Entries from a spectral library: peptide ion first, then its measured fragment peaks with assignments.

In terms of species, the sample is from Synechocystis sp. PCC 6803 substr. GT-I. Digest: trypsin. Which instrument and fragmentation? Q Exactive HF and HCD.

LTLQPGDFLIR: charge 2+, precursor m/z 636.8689
101.071 | 8 <immonium Q>
120.081 | 5 <immonium F>
130.086 | 4
131.118 | 7
142.123 | 3
157.097 | 2
175.108 | 4
175.119 | 9 <y1>
183.149 | 14
187.144 | 15 <a2>
197.129 | 11 <b2-H2O>
200.140 | 3
203.103 | 4
211.144 | 8
211.325 | 4
211.339 | 3
215.139 | 18 <b2>
216.098 | 3
225.124 | 2
242.150 | 16 <internal LQ>
244.165 | 5
288.203 | 3 <y2>
310.212 | 16 <b3-H2O>
327.167 | 2
343.198 | 5 <internal TLQ>
345.249 | 7
409.231 | 7 <y7++>
456.282 | 2 <b4>
464.256 | 10 <y8-H2O++>
536.309 | 9 <b5-NH3>
548.355 | 11 <y4>
720.405 | 4 <y6>
817.457 | 100 <y7>
861.471 | 14
928.493 | 6 <y8-NH3>
945.516 | 10 <y8>
974.555 | 3
1044.584 | 4
1058.601 | 9 <y9>
1071.607 | 6
Confidence: 99%

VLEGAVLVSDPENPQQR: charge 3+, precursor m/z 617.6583
157.133 | 6
175.119 | 9 <y1>
185.165 | 36 <a2>
199.108 | 8 <internal PE-CO>
210.193 | 12
210.203 | 7
213.160 | 33 <b2>
227.103 | 21 <internal PE>
228.134 | 7 <internal GAV>
258.108 | 8 <internal EGA>
264.648 | 17 <y4++>
303.177 | 6 <y2>
329.182 | 6
339.167 | 9
341.145 | 18 <internal PEN>
341.218 | 10 <internal GAVL>
357.177 | 13 <internal EGAV>
426.203 | 7 <y7-NH3++>
434.717 | 54 <y7++>
440.285 | 9
442.266 | 8 <a5>
452.249 | 8 <b5-H2O>
456.245 | 7
470.261 | 26 <b5>
492.233 | 6 <y8++>
524.307 | 6
528.289 | 73 <y4>
541.335 | 9 <a6>
569.329 | 39 <b6>
583.345 | 14
642.332 | 50 <y5>
654.418 | 6 <a7>
682.413 | 27 <b7>
734.383 | 9
771.374 | 21 <y6>
868.427 | 100 <y7>
983.449 | 11 <y8>
1048.543 | 5
1070.484 | 34 <y9>
1169.554 | 8 <y10>
Confidence: 99%

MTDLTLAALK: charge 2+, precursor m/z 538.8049
86.097 | 25 <immonium L/I>
104.053 | 100 <immonium M>
112.076 | 3
120.081 | 3
127.087 | 7
129.102 | 9 <y1-H2O>
130.086 | 7 <y1-NH3>
147.113 | 21 <y1>
155.082 | 8
159.077 | 3
160.079 | 64
171.149 | 15
199.144 | 12
201.124 | 3
205.101 | 47 <a2>
215.086 | 6 <b2-H2O>
217.082 | 6 <internal TD>
233.096 | 22 <b2>
260.197 | 8 <y2>
330.112 | 8 <b3-H2O>
330.166 | 7 <internal TDL>
331.234 | 14 <y3>
348.122 | 18 <b3>
402.271 | 12 <y4>
425.239 | 3
430.277 | 11
514.287 | 8
515.356 | 13 <y5>
567.312 | 4
585.325 | 8
614.426 | 6
615.333 | 3
615.426 | 7
616.402 | 27 <y6>
729.488 | 18 <y7>
762.494 | 9
764.434 | 4
844.515 | 58 <y8>
877.513 | 7
945.562 | 31 <y9>
Confidence: 99%

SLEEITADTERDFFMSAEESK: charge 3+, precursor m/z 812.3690
173.129 | 100 <a2>
201.124 | 39 <b2>
209.519 | 20
215.139 | 5 <internal IT>
231.097 | 5 <internal TE>
234.145 | 21 <y2>
241.082 | 6 <internal EE-H2O>
243.135 | 4 <internal LE>
259.093 | 20 <internal EE>
298.140 | 5
330.166 | 16 <b3>
345.178 | 8 <y3-H2O>
363.187 | 8 <y3>
372.176 | 7 <internal LEE>
431.214 | 4 <a4>
459.209 | 16 <b4>
492.230 | 6 <y4>
526.250 | 8
544.301 | 3
563.267 | 5 <y5>
650.300 | 10 <y6>
658.353 | 7
781.341 | 11 <y7>
788.850 | 12 <y13++>
789.352 | 14 <y13++ iso1>
846.365 | 12 <y14++>
881.884 | 23 <y15++>
923.402 | 6 <y16-H2O++>
928.411 | 8 <y8>
932.407 | 70 <y16++>
936.407 | 4
988.948 | 31 <y17++>
1044.465 | 8 <y18-H2O++>
1053.472 | 34 <y18++>
1075.471 | 2 <y9>
1108.992 | 11 <y19-H2O++>
1117.992 | 42 <y19++>
1156.586 | 4
1501.621 | 5
1743.749 | 4
Confidence: 99%

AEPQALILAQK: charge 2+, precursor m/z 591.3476
84.045 | 5 <immonium E-H2O>
84.081 | 5 <immonium K-NH3>
86.097 | 20 <immonium L/I>
101.071 | 8 <immonium Q>
102.055 | 10 <immonium E>
112.112 | 4
115.087 | 10
120.081 | 7
129.102 | 11 <y1-H2O>
130.086 | 5 <y1-NH3>
136.076 | 8
147.113 | 16 <y1>
155.081 | 8
173.092 | 33 <a2>
198.124 | 11 <internal PQ-CO>
200.103 | 4 <internal QA>
201.087 | 19 <b2>
201.123 | 6
211.181 | 9
214.086 | 12
226.119 | 44 <internal PQ>
258.145 | 5 <y2-NH3>
275.171 | 7 <y2>
297.155 | 17 <internal PQA>
346.209 | 11 <y3>
410.240 | 11 <internal PQAL>
433.777 | 6
459.293 | 16 <y4>
482.795 | 17 <y9-NH3++>
491.308 | 100 <y9++>
523.324 | 9 <internal PQALI>
572.377 | 11 <y5>
636.408 | 7 <internal PQALIL>
685.461 | 13 <y6>
707.446 | 5
756.498 | 44 <y7>
867.533 | 6 <y8-NH3>
884.557 | 12 <y8>
945.452 | 6
981.609 | 22 <y9>
Confidence: 99%